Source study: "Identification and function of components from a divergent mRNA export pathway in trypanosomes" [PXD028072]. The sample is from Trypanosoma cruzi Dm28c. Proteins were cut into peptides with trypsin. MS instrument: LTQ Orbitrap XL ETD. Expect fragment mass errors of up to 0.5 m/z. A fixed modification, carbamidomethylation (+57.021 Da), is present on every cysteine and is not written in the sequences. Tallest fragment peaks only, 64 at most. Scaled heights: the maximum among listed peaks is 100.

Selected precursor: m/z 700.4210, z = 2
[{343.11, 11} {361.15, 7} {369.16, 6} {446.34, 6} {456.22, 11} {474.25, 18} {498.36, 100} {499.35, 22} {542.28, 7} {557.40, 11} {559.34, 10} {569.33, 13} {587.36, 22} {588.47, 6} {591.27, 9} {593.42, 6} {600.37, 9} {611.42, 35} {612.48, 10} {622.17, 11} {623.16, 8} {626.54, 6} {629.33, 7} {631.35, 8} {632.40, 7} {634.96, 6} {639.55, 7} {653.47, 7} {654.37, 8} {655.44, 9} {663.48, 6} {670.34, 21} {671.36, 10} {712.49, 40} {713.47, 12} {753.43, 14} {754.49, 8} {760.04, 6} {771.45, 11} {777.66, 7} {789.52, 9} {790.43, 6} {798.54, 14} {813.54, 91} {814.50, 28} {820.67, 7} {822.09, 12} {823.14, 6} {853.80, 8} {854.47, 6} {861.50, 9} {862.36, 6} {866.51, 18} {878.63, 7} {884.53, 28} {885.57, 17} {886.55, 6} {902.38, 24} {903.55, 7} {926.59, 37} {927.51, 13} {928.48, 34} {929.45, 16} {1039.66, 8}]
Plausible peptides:
1. LSCLLTTIPLLR (99%)
Molecular formula: C63H114N16O17S
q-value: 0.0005
Precursor neutral mass: 1398.827 Da
Order taken from the database: L1-S2, P9-R12
Identified fragments:
- y4, 498.36
- y7, 813.54
- y6, 712.49
- y8, 926.59
- y5, 611.42
- b8-H2O, 884.53
- y7 iso1, 814.50
- b8, 902.38
- y4 iso1, 499.35
- b5, 587.36
- b6-H2O, 670.34
- b4, 474.25
- b8-H2O iso1, 885.57
- y8 iso1, 927.51
- b5-H2O, 569.33
- y6 iso1, 713.47
- b4-H2O, 456.22
- b3-H2O, 343.11
- b7-H2O, 771.45
- a5, 559.34
- y5 iso1, 612.48
- b6-H2O iso1, 671.36
- b7, 789.52
- y10^2, 600.37
- y9, 1039.66
- b3, 361.15
- b8 iso1, 903.55
- a4, 446.34
- b5 iso1, 588.47
- y5-H2O, 593.42